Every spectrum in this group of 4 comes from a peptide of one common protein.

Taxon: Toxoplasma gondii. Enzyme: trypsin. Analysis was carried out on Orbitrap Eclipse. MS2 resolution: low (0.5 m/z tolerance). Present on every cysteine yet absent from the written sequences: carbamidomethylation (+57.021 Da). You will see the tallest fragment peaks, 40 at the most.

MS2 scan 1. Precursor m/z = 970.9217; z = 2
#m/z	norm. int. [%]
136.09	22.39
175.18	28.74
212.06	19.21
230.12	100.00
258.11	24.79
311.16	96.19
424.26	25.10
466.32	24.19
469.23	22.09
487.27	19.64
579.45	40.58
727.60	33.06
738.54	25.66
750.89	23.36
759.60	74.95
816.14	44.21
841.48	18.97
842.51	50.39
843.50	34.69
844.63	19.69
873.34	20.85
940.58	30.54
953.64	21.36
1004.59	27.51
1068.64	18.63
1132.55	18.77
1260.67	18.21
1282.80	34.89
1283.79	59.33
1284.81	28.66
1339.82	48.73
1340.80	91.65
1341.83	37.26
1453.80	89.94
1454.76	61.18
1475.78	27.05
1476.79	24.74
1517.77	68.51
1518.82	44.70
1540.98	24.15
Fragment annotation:
m/z 175.18: y1
m/z 311.16: b2
m/z 424.26: b3
m/z 466.32: y3
m/z 579.45: y4
m/z 759.60: y11++
m/z 816.14: y12++
m/z 841.48: y6
m/z 1004.59: y7
m/z 1132.55: y8
m/z 1260.67: y9
m/z 1475.78: b11
m/z 1476.79: b11 M+1
m/z 1517.77: y11
m/z 1518.82: y11 M+1
Assignment: YM[+15.9949]LPCQQYM[+15.9949]DLYQR
Probability: 99%
Runners-up: nothing close

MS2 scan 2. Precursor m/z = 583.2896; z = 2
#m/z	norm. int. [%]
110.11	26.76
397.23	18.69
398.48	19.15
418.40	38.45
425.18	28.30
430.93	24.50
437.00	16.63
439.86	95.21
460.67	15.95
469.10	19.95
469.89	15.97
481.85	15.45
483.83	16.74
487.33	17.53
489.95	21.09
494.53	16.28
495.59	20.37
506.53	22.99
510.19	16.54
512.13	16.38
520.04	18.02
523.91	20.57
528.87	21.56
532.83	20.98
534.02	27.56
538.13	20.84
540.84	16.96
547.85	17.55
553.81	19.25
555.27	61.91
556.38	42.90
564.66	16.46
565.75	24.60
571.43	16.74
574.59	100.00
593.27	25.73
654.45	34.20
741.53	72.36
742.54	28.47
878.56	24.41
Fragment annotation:
m/z 110.11: Imm-H
m/z 397.23: a4
m/z 418.40: y4
m/z 425.18: b4
m/z 439.86: y8++
m/z 512.13: b5
m/z 532.83: y10++
m/z 555.27: y5
m/z 574.59: precursor-H2O++
m/z 593.27: b6-H2O
m/z 654.45: y6
m/z 741.53: y7
m/z 742.54: y7 M+1
m/z 878.56: y8
Assignment: TGEHSVHGVSR
Probability: 99%
Runners-up: nothing close

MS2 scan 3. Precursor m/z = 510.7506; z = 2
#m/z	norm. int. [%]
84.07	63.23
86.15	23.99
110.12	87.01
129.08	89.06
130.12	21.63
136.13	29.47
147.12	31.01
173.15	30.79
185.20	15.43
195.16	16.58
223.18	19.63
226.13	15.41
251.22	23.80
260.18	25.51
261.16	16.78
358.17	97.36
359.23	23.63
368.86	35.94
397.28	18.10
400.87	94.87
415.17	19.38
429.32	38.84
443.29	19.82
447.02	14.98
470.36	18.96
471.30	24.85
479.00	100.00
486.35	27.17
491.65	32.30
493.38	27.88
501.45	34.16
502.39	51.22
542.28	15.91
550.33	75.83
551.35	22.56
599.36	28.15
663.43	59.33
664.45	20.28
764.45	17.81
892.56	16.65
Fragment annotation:
m/z 86.15: Imm-L/I
m/z 110.12: Imm-H
m/z 129.08: y1-H2O
m/z 147.12: y1
m/z 261.16: y2
m/z 358.17: b3
m/z 359.23: b3 M+1
m/z 400.87: y7++
m/z 429.32: y8++
m/z 443.29: a4
m/z 471.30: b4
m/z 501.45: precursor-H2O++
m/z 542.28: b5
m/z 550.33: y5
m/z 551.35: y5 M+1
m/z 663.43: y6
m/z 664.45: y6 M+1
Assignment: YGHLAAM[+15.9949]NK
Probability: 99%
Runners-up: nothing close

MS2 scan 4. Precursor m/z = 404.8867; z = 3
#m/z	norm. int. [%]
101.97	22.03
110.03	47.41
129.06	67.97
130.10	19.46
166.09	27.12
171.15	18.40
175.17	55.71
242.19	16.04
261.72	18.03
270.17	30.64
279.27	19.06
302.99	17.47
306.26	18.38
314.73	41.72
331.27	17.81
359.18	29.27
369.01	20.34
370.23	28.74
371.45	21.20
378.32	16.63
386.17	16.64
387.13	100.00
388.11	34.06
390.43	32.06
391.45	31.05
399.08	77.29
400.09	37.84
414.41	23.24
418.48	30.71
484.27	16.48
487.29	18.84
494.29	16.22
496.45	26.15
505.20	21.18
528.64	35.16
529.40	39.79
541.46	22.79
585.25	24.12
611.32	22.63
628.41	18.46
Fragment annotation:
m/z 129.06: a1
m/z 166.09: y2++
m/z 175.17: y1
m/z 314.73: y5++
m/z 331.27: y2
m/z 359.18: a3
m/z 387.13: b3
m/z 388.11: b3 M+1
m/z 399.08: precursor-H2O+++
m/z 484.27: b4
m/z 528.64: y9++
m/z 585.25: b5
m/z 628.41: y5
Assignment: RTEPTPAERR
Probability: 99%
Runners-up: nothing close

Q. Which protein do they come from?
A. Uncharacterized protein (TGME49_287220, S8GQZ4).

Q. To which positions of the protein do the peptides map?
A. RTEPTPAERR (42-51), YMLPCQQYMDLYQR (84-97), TGEHSVHGVSR (282-292), YGHLAAMNK (293-301).

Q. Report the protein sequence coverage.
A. covered=44; length=585 residues; coverage=8%